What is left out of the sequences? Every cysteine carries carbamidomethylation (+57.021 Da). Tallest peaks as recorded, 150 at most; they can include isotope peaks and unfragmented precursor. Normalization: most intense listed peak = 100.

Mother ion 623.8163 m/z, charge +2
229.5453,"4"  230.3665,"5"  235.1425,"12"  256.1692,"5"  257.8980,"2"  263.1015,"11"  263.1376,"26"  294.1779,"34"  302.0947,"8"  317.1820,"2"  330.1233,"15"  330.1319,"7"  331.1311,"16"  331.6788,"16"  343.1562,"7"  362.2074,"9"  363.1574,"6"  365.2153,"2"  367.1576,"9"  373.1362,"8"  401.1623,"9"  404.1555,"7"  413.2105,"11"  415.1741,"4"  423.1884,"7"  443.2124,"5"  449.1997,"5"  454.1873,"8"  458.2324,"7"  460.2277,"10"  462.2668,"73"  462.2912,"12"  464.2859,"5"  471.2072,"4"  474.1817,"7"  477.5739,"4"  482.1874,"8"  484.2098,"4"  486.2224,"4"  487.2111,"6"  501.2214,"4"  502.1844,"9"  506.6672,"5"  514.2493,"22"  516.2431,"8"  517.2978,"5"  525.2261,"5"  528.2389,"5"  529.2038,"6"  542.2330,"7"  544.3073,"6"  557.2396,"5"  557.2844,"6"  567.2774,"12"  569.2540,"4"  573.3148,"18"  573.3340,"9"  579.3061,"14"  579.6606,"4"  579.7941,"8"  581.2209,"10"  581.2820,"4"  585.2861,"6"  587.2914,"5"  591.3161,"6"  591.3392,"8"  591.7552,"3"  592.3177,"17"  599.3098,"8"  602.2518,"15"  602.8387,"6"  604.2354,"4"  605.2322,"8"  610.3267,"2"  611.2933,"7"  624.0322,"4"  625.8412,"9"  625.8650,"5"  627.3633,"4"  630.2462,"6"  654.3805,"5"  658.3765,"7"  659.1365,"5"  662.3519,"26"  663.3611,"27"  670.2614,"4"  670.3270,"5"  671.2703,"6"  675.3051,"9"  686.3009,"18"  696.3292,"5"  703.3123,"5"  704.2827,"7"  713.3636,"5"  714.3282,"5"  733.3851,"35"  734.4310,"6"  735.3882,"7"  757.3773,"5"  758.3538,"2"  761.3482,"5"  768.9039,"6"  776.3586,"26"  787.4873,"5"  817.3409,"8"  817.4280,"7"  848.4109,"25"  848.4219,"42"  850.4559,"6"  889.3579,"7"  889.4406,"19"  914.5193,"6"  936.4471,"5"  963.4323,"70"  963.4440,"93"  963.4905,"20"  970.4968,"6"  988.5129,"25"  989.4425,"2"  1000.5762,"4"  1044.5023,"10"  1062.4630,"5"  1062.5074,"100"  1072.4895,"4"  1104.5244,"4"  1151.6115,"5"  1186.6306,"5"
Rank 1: ALVDDAAEPAFK (confident)
PTMs: none
Elemental formula: C56H87N13O19
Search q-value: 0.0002
Taxon: Caulobacter vibrioides
Precursor neutral mass: 1245.618 Da
Fragment assignments: 294.1779 y2, 365.2153 y3, 462.2668 y4, 591.3161 y5, 662.3519 y6, 331.6788 y6^2, 733.3851 y7, 848.4109 y8, 963.4440 y9, 1062.5074 y10, 514.2493 b5, 585.2861 b6, 1044.5023 y10-H2O, 579.7941 y11-NH3^2, 567.2774 b6-H2O, 302.0947 int(DDA), 373.1362 int(DDAA), 401.1623 int(VDDA), 443.2124 int(LVDD)

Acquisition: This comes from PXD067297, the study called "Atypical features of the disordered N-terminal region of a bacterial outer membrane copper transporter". Sample organism: Caulobacter vibrioides NA1000. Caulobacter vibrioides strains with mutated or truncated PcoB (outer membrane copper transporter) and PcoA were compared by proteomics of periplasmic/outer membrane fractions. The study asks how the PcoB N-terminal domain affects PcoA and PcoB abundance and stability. Sample conditions: strain: NA1000; medium: PYE. Proteins were digested with trypsin. Acquisition was done on timsTOF Pro.